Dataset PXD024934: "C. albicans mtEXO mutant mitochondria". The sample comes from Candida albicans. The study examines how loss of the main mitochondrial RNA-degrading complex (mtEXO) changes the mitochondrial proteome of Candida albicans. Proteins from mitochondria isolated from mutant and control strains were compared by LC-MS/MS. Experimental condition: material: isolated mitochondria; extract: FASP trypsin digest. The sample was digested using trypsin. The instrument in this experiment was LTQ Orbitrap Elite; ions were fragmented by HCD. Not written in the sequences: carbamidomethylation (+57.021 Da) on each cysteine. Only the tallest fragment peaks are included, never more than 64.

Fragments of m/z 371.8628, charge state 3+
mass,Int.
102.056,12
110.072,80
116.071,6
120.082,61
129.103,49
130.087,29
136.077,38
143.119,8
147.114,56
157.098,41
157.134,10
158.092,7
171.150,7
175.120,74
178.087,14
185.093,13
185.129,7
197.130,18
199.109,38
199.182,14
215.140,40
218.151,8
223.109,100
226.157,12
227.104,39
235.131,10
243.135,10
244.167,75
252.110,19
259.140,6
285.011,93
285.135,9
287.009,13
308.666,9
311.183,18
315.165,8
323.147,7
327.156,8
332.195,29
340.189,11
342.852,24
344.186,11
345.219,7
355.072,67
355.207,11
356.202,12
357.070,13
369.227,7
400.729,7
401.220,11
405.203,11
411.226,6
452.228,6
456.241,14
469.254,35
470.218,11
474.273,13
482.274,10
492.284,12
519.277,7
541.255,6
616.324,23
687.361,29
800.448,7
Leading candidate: SPELAFHNAK
P(correct): 99%
Competing matches: none found
Precursor error: +4.6 ppm
Explained intensity: 40%
Cleavages seen: 9 of 9
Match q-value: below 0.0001
Protein's organism: Candida albicans
Measured neutral mass: 1112.567 Da
Identified fragments:
m/z 147.114: y(1)
m/z 218.151: y(2)
m/z 332.195: y(3)
m/z 469.254: y(4)
m/z 235.131: y(4)(2+)
m/z 616.324: y(5)
m/z 308.666: y(5)(2+)
m/z 687.361: y(6)
m/z 344.186: y(6)(2+)
m/z 800.448: y(7)
m/z 400.729: y(7)(2+)
m/z 342.852: y(9)(3+)
m/z 185.093: b(2)
m/z 129.103: y(1)-18
m/z 130.087: y(1)-17
m/z 315.165: y(3)-17
m/z 452.228: y(4)-17
m/z 456.241: y(8)-18(2+)
m/z 157.098: a(2)
m/z 323.147: internal-HNA
m/z 340.189: internal-PEL
m/z 411.226: internal-PELA
m/z 470.218: internal-AFHN
m/z 102.056: imm(E)
m/z 110.072: imm(H)
m/z 120.082: imm(F)